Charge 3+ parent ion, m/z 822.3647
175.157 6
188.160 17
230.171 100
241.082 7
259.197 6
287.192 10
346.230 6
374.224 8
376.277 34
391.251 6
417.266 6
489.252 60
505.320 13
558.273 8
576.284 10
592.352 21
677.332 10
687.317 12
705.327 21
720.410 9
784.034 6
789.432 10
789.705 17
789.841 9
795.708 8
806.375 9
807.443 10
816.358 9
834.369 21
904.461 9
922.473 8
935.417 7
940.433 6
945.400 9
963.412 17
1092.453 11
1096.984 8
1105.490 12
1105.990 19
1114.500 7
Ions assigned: 376.277 -> y1 +K[TMT6plex], 505.320 -> y2 +E, 592.352 -> y3 +S, 720.410 -> y4 +Q, 687.317 -> y9^2+, 816.358 -> y11^2+ +EE, 945.400 -> y13^2+ +EE, 287.192 -> b1 +[TMT6plex]-G, 374.224 -> b2 +S, 489.252 -> b3 +D, 576.284 -> b4 +S, 705.327 -> b5 +E, 834.369 -> b6 +E, 963.412 -> b7 +E, 1092.453 -> b8 +E, 789.841 -> b12^2+, 789.432 -> y5-H3PO4, 904.461 -> y6-H3PO4, 558.273 -> b4-H2O, 259.197 -> a1, 346.230 -> a2, 677.332 -> a5, 806.375 -> a6, 935.417 -> a7, 789.705 -> parent-H3PO4^3+, 230.171 -> cleaved tag
Putative peptide: [TMT6plex]-GSDSEEEETNRDS[Phospho]QSEK[TMT6plex]
Probability: 55%
Lower-ranked matches: [TMT6plex]-GSDSEEEET[Phospho]NRDSQSEK[TMT6plex] (confidence 40%)
Observed mass: 2464.072 Da

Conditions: Sample organism: Mus musculus. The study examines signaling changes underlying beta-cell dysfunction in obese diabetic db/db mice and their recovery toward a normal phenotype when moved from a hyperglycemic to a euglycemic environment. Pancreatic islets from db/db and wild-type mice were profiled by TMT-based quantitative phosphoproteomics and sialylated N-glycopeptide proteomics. Experimental condition: strain: C57BL/6J; material: pancreatic islets.